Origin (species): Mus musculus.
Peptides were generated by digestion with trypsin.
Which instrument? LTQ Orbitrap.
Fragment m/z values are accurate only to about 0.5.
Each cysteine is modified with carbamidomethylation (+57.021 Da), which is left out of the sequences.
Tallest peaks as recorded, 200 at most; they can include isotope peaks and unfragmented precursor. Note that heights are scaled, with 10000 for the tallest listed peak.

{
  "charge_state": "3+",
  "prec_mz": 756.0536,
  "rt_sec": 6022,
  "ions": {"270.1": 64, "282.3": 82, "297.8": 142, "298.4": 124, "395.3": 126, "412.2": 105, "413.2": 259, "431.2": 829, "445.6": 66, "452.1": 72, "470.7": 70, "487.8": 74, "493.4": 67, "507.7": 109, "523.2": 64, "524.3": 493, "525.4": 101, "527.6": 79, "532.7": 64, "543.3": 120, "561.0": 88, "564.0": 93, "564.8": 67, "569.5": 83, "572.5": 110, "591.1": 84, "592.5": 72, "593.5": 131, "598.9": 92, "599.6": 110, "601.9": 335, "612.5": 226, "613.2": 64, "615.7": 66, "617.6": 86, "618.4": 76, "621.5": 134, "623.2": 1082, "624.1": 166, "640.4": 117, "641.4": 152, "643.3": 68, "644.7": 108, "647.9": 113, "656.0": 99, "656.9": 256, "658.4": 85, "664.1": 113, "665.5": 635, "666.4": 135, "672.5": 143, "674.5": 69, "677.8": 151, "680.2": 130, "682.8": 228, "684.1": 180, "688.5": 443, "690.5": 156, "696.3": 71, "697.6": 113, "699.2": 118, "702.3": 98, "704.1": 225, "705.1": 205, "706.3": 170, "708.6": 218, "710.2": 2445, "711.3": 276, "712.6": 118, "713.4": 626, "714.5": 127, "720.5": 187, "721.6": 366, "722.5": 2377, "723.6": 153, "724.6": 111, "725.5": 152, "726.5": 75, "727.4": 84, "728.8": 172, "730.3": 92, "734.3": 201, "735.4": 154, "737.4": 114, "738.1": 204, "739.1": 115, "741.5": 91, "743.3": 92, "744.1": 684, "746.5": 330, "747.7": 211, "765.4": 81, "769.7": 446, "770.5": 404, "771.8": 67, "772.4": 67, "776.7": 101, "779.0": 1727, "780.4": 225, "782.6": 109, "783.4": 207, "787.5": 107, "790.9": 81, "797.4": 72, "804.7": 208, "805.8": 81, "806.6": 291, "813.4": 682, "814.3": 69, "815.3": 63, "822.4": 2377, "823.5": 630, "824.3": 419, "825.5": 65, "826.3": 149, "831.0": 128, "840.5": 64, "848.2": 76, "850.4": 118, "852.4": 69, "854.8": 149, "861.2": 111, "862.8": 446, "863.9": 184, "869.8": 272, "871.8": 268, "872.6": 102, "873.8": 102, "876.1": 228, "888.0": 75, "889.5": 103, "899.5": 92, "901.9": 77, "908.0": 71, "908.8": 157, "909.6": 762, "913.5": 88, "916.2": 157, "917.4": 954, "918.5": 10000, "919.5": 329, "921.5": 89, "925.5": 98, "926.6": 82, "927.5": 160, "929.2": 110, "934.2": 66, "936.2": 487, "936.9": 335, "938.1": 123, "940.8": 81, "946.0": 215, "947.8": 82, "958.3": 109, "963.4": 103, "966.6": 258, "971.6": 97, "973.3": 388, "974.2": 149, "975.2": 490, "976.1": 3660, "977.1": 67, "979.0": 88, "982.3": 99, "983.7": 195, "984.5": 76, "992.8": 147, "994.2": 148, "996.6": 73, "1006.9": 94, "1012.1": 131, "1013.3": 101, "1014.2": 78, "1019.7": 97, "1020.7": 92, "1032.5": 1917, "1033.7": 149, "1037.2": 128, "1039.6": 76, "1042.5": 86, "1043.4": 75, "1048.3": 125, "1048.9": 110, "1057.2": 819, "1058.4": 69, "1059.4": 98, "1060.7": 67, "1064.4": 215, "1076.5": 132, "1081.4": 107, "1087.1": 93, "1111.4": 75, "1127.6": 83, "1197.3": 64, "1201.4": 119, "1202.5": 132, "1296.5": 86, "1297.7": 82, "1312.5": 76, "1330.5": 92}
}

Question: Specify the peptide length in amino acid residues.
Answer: Peptide length = 20 residues.

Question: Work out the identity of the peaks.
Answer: y4 (524.3), y5 (623.2), y6 (710.2), y9 (1064.4), y15++ (869.8), y16++ (918.5), y17++ (976.1), y18++ (1032.5), b4 (431.2), b11++ (601.9), b13++ (722.5), b14++ (779.0), b15++ (822.4), b16++ (871.8), b19++ (1057.2), y4 13C (525.4), y5 13C (624.1), y6 13C (711.3)

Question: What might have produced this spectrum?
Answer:
- DSLDPSFTHAMQLLSVEIEK(+6.02) | near certain

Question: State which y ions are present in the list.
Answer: y4, y5, y6, y9, y15, y16, y17 and y18.

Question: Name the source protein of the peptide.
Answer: KH domain-containing, RNA-binding, signal transduction-associated protein 1 (Khdrbs1, Q60749), residues 112 to 131.

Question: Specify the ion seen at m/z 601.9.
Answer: The peak at m/z 601.9 is assigned to b11++, which represents the first 11 residues (DSLDPSFTHAM), charge 2+.